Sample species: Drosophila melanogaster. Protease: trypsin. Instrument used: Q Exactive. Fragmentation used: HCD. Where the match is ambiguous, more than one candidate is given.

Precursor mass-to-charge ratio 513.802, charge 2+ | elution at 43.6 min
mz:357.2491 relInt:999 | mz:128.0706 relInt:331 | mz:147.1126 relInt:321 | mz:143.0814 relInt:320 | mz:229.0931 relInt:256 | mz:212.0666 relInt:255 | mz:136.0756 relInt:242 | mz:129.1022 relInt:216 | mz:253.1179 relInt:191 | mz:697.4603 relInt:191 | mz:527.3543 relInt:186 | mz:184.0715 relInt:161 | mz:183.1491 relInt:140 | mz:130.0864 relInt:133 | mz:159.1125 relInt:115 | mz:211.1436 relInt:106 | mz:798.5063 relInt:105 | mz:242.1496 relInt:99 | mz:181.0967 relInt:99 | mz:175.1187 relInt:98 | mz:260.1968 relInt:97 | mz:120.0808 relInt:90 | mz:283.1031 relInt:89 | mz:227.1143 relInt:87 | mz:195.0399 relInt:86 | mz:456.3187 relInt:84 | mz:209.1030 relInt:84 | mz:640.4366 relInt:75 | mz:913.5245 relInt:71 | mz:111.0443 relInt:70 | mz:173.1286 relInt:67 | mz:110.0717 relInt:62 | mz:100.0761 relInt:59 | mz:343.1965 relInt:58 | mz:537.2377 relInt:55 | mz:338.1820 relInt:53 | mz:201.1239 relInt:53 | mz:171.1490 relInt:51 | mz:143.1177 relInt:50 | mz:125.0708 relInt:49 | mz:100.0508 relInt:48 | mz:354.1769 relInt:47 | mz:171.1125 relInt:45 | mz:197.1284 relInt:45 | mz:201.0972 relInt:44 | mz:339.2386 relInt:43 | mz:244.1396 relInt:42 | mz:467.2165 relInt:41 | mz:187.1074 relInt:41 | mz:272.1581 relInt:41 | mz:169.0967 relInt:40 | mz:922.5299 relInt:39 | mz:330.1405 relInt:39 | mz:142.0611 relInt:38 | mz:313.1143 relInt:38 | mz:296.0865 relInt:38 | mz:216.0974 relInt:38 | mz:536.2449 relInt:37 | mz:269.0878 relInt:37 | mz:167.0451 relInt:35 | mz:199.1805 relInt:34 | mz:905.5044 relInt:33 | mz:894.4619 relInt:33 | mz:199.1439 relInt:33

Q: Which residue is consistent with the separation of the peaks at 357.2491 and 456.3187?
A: The gap comes to 99.0696. The residue that fits is valine (V), residue mass 99.0684.

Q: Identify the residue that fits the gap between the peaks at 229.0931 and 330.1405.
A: Gap of 101.0474 observed, consistent with residue mass 101.0477 for threonine (T).

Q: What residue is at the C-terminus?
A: Lysine [K].

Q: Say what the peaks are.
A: 129.1022 y1-H2O, 130.0864 y1-NH3, 143.1177 int. GI-CO, 147.1126 y1, 171.1125 int. GI, 183.1491 int. PL-CO, 197.1284 int. VP, 201.0972 a2, 211.1436 int. PL, 212.0666 b2-NH3, 216.0974 int. NT, 229.0931 b2, 242.1496 int. GIA, 260.1968 y2, 272.1581 int. TGI, 313.1143 b3-NH3, 330.1405 b3, 339.2386 y3-H2O, 343.1965 int. TGIA, 357.2491 y3, 456.3187 y4, 527.3543 y5, 640.4366 y6, 697.4603 y7, 798.5063 y8

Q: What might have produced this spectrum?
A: NNTGIAVPLK - 0.99